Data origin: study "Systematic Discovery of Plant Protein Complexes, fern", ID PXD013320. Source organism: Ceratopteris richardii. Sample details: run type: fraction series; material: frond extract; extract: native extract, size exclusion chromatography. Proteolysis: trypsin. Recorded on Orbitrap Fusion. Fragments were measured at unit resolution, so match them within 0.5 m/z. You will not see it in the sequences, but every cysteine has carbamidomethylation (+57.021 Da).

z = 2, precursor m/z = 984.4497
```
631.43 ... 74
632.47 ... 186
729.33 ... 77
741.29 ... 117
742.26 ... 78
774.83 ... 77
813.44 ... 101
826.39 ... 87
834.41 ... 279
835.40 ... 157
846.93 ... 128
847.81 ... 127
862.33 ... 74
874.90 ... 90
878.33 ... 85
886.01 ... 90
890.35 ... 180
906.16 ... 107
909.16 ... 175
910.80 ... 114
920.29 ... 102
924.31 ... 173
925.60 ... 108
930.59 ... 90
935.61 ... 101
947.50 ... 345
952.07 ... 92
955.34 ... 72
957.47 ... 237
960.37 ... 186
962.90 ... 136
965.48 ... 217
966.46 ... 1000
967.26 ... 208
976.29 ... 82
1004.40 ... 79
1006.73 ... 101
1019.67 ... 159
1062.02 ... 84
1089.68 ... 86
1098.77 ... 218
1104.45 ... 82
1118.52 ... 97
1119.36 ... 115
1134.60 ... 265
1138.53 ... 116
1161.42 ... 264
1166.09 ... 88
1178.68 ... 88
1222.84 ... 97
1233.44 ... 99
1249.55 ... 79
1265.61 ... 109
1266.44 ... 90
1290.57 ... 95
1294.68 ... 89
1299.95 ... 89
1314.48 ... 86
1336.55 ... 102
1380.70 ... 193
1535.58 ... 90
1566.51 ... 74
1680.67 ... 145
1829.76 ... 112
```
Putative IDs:
- TSDVGQDFGNISDSQELR: 99%
Modified residues: none
Error: -1.0 ppm
Intensity explained: 26%
Cleavages seen: 7 of 17
Protein: Tyrosine-specific transport protein (KP509_06G046100, A0A8T2UFM5)
Protein positions: 90-107
Taxon: Ceratopteris richardii
Stretches of unproven order: T1-Q6, G9-N10, S12-D13, S14-E16, L17-R18
Fragment assignments:
```
631.43 ... 74 = ?
632.47 ... 186 = y5
729.33 ... 77 = y6-H2O
741.29 ... 117 = ?
742.26 ... 78 = ?
774.83 ... 77 = ?
813.44 ... 101 = ?
826.39 ... 87 = ?
834.41 ... 279 = y7
835.40 ... 157 = y7+i
846.93 ... 128 = ?
847.81 ... 127 = ?
862.33 ... 74 = ?
874.90 ... 90 = ?
878.33 ... 85 = ?
886.01 ... 90 = ?
890.35 ... 180 = b9-NH3 or y16(2+)
906.16 ... 107 = ?
909.16 ... 175 = ?
910.80 ... 114 = ?
920.29 ... 102 = ?
924.31 ... 173 = ?
925.60 ... 108 = ?
930.59 ... 90 = ?
935.61 ... 101 = ?
947.50 ... 345 = y8
952.07 ... 92 = ?
955.34 ... 72 = ?
957.47 ... 237 = ?
960.37 ... 186 = ?
962.90 ... 136 = ?
965.48 ... 217 = ?
966.46 ... 1000 = ?
967.26 ... 208 = ?
976.29 ... 82 = ?
1004.40 ... 79 = b10-NH3
1006.73 ... 101 = ?
1019.67 ... 159 = ?
1062.02 ... 84 = ?
1089.68 ... 86 = ?
1098.77 ... 218 = ?
1104.45 ... 82 = ?
1118.52 ... 97 = y10
1119.36 ... 115 = ?
1134.60 ... 265 = b11
1138.53 ... 116 = ?
1161.42 ... 264 = ?
1166.09 ... 88 = ?
1178.68 ... 88 = ?
1222.84 ... 97 = ?
1233.44 ... 99 = ?
1249.55 ... 79 = ?
1265.61 ... 109 = y11
1266.44 ... 90 = y11+i
1290.57 ... 95 = ?
1294.68 ... 89 = ?
1299.95 ... 89 = ?
1314.48 ... 86 = ?
1336.55 ... 102 = b13
1380.70 ... 193 = y12
1535.58 ... 90 = ?
1566.51 ... 74 = ?
1680.67 ... 145 = b16
1829.76 ... 112 = ?
```